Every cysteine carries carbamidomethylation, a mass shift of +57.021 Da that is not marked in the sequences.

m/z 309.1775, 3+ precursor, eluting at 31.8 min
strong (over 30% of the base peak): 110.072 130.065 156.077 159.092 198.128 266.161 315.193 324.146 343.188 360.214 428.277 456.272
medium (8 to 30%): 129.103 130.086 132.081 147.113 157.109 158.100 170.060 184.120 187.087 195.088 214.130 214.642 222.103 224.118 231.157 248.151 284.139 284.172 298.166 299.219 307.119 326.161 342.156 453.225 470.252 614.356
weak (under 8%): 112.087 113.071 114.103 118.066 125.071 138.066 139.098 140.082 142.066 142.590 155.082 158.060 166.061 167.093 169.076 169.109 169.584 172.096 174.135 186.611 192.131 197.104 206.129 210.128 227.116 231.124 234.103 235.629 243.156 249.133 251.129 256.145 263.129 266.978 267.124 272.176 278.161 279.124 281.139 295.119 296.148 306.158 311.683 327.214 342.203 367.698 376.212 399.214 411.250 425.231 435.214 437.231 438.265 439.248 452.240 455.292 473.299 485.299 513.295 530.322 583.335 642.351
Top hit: RWIWHK (0.70)
Fragment annotation: W immonium = 159.092; b2+ = 343.188; a2+ = 315.193; a3+ = 428.277; H immonium = 110.072; y2-H2O+ = 266.161; b3+ = 456.272; y2+ = 284.172; y3+ = 470.252; y1-H2O+ = 129.103; y1-NH3+ = 130.086; b2-NH3+ = 326.161; y1+ = 147.113; a4+ = 614.356; y3-NH3+ = 453.225; b4+ = 642.351; y3-NH3++ = 227.116; R-NH3 immonium = 112.087; b3-H2O+ = 438.265; y3-H2O+ = 452.240; b2++ = 172.096; y3++ = 235.629; y2++ = 142.590; internal-IWH = 437.231; b3-NH3+ = 439.248; y4+ = 583.335

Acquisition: The sample was sourced from Homo sapiens. The digest was prepared with trypsin. Fragmentation by HCD.